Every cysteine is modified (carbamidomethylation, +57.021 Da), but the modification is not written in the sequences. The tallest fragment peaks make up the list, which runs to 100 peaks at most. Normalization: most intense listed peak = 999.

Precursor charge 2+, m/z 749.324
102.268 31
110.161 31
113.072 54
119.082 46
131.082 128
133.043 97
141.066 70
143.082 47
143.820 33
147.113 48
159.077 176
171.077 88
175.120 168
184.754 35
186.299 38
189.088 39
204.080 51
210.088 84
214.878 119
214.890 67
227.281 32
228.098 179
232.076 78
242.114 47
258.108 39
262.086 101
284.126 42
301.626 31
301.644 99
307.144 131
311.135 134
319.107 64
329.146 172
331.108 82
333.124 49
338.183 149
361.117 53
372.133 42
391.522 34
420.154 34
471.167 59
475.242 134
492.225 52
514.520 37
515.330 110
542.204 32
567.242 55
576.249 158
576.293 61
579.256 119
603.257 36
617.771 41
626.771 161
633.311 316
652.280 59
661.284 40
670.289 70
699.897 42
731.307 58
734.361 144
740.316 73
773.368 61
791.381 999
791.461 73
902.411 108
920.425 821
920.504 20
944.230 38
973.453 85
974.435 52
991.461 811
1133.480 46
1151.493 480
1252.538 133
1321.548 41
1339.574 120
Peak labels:
- 175.120: y1 +R
- 338.183: y2 +Y
- 475.242: y3 +H
- 576.293: y4 +T
- 633.311: y5 +G
- 734.361: y6 +T
- 791.381: y7 +G
- 920.425: y8 +E
- 991.461: y9 +A
- 1151.493: y10 +C
- 576.249: y10^2+
- 1252.538: y11 +T
- 626.771: y11^2+
- 1339.574: y12 +S
- 670.289: y12^2+
- 159.077: b2 +GT
- 773.368: y7-18
- 902.411: y8-18
- 973.453: y9-18
- 974.435: y9-17
- 1133.480: y10-18
- 567.242: y10-18^2+
- 617.771: y11-18^2+
- 661.284: y12-18^2+
- 141.066: b2-18
- 228.098: b3-18
- 329.146: b4-18
- 131.082: a2
- 740.316: parent-18^2+
- 171.077: internal TS-18
- 189.088: internal TS
- 204.080: internal CA-28
- 232.076: internal CA
- 258.108: internal AEG
- 262.086: internal TC
- 333.124: internal TCA
- 361.117: internal CAE
- 420.154: internal STCA
- 133.043: imm C(cam)
ID: GTSTCAEGTGTHYR - high, 99%
Chemical formula: C59H92N20O24S
Calculated monoisotopic mass: 1496.6314 Da
Bond coverage: 12 of 13
Order not fixed by the main ion series: G1-T2

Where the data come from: The analysed material came from Xenopus laevis. Sample conditions: material: calvaria bone (frontoparietal); time: stage NF60 (metamorphic tadpole). The proteins had been digested by trypsin. The spectra come from Q Exactive HF-X, and fragmentation was by HCD.